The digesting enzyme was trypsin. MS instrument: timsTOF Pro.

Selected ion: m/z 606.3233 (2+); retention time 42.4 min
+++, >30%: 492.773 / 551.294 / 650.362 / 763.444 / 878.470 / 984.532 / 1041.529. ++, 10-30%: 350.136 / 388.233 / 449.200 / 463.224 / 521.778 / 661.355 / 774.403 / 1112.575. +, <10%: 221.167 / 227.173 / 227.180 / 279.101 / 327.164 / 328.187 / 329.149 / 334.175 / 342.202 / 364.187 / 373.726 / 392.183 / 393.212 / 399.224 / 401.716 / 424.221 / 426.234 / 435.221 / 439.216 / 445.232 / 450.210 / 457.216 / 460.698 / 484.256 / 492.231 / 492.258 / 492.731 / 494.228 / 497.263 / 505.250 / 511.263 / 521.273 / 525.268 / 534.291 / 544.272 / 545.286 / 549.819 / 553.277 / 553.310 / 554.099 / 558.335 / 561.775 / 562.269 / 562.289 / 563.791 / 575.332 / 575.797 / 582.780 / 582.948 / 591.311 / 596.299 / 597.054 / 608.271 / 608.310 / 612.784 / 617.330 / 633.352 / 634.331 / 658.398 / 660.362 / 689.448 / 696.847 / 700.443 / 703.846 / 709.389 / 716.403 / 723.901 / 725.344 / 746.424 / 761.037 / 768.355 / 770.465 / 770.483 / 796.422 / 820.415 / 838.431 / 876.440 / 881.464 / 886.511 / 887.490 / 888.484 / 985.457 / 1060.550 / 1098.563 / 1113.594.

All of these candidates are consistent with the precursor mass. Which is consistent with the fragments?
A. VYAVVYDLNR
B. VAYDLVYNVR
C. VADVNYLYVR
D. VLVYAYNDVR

Answer: B
Tally of matched b and y ions: 3 for A, 12 for B, 3 for C and 2 for D.

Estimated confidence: 0.99
Peak labels:
328.187  int(DLV)
334.175  b3
350.136  int(AYD)
388.233  y3
392.183  int(YDL)
449.200  b4
521.273  y8++
534.291  a5
544.272  b5-H2O
551.294  y4
562.289  b5
650.362  y5
661.355  b6
746.424  y6-NH3
763.444  y6
878.470  y7
1041.529  y8
1112.575  y9